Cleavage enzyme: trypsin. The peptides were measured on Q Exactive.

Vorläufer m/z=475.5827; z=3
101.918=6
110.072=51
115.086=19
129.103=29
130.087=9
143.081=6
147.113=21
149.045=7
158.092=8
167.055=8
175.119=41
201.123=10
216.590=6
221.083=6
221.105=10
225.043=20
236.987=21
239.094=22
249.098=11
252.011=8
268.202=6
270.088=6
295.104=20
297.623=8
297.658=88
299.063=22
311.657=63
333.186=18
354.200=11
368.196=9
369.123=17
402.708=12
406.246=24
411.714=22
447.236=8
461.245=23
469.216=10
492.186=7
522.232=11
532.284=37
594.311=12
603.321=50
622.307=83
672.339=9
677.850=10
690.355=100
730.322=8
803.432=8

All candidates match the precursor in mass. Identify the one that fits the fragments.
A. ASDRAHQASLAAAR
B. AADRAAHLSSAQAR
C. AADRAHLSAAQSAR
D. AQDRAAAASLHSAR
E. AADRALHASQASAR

Candidate C.

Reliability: 99%
Marked peaks: 110.072: immonium H, 115.086: a2, 143.081: b2, 158.092: y1-NH3, 175.119: y1, 201.123: int(LS), 311.657: b6²⁺, 333.186: y3, 368.196: b7²⁺, 402.708: b8-H2O²⁺, 411.714: b8²⁺, 447.236: b9²⁺, 461.245: y4, 532.284: y5, 594.311: a6, 603.321: y6, 622.307: b6, 672.339: y7-H2O, 690.355: y7, 803.432: y8